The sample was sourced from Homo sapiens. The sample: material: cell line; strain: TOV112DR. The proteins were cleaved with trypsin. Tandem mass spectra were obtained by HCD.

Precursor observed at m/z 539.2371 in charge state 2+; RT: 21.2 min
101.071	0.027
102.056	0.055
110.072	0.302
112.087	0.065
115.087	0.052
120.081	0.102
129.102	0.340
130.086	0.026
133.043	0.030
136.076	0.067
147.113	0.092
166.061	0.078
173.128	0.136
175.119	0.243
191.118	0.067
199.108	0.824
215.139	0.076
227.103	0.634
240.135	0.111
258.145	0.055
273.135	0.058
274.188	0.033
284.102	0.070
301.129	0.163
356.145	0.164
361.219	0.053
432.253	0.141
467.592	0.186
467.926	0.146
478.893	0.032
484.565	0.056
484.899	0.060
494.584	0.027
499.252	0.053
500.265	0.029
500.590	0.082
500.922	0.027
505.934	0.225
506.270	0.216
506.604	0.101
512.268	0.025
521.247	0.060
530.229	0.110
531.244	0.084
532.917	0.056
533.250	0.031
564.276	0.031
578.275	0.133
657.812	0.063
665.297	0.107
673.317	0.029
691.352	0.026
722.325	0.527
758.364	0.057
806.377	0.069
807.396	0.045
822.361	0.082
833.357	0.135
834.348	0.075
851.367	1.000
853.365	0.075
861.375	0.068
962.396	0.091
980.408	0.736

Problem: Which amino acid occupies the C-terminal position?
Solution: Arginine, symbol R.

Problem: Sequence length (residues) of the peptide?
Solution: The peptide is 10 residues long.

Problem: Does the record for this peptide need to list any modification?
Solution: Reportable modification: yes; carbamidomethylation on C7.

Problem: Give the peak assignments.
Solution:
175.119: y1 +R
274.188: y2 +V
361.219: y3 +S
521.247: y4 +C(cam)
578.275: y5 +G
665.297: y6 +S
722.325: y7 +G
851.367: y8 +E
980.408: y9 +E
227.103: b2 +PE
356.145: b3 +E
833.357: y8-H2O
834.348: y8-NH3
962.396: y9-H2O
199.108: a2
530.229: prec-H2O²⁺
102.056: immonium E
112.087: immonium R-NH3
133.043: immonium C(cam)

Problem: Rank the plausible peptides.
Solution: PEEGSGC(cam)SVR
Reliability: confident

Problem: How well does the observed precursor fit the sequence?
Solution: Theory gives m/z 539.2351; the error is then +3.7 ppm.

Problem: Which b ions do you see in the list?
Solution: b2 and b3.

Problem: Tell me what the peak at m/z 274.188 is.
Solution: You are looking at y2 at m/z 274.188, which corresponds to the last 2 residues (VR), charge 1+.

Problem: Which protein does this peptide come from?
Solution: CD70 antigen (CD70, P32970), residues 2 to 11.